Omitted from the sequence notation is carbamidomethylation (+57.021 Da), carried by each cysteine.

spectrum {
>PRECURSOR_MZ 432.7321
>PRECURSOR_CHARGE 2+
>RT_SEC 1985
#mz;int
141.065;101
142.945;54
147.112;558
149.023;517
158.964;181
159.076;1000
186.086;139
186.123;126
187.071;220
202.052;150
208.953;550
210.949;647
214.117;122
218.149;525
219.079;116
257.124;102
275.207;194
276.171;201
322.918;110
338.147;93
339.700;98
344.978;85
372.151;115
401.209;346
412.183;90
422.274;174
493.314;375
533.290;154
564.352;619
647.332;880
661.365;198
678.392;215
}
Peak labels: y1 at 147.112 | a2 at 159.076 | internal AN at 186.086 | b2 at 187.071 | internal ANA at 257.124 | y2 at 275.207 | internal FK at 276.171 | y6++ at 339.700 | b4 at 372.151 | y3 at 422.274 | y4 at 493.314 | y5 at 564.352 | y6-NH3 at 661.365 | y6 at 678.392
Ranked matches:
1) DANAAFKK: secure, 99%
Theoretical neutral mass: 863.4501 Da
Matched intensity: 46%
Bonds covered: 6 of 7
Species: Bdellovibrio bacteriovorus
Observed mass: 863.450 Da
Order taken from the database: D1-A2

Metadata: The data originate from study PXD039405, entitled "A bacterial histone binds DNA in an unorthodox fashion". Recorded for this sample: organism: Bdellovibrio bacteriovorus; material: cells; extract: whole cell extract; method: Q Exactive, HCD, 120 min gradient. Proteolysis was carried out with trypsin. Precursors were fragmented using HCD.